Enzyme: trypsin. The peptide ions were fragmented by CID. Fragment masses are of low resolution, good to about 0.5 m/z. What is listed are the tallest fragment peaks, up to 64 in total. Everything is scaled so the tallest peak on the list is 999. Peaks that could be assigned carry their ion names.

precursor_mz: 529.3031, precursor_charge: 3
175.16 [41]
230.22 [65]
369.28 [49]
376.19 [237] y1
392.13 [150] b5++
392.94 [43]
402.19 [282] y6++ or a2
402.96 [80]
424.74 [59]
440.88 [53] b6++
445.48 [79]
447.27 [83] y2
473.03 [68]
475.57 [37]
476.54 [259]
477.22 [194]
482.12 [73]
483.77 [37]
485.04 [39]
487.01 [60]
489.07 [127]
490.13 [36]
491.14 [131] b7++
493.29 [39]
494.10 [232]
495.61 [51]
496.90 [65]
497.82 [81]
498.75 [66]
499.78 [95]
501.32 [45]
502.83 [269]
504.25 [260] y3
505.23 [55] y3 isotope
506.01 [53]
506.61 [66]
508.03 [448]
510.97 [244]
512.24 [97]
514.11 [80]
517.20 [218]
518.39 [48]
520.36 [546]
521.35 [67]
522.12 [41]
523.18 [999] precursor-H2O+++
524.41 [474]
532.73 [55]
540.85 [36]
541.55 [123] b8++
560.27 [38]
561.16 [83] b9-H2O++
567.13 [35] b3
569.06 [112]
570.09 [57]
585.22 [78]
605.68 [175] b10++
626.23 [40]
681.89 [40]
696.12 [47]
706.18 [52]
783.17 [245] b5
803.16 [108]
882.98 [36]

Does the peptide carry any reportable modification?
Yes. To report: a TMT 6/10/11-plex tag on the N-terminus and a TMT 6/10/11-plex tag on K11.

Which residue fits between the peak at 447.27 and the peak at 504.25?
With a residue mass of 57.02, glycine (G) matches the gap of 56.98.

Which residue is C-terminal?
K (lysine).

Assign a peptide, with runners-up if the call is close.
1. (+229.16)-VTHESPTTGAK(+229.16), probability 0.99

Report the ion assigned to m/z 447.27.
The ion at m/z 447.27 is y2, corresponding to the last 2 residues (AK), charge 1+.

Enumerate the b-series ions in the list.
b3, b5, b6, b7, b8 and b10.

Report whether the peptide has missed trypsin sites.
Zero.

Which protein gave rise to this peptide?
BTB domain containing 2 (Btbd2, E9PY28), residues 469 to 479.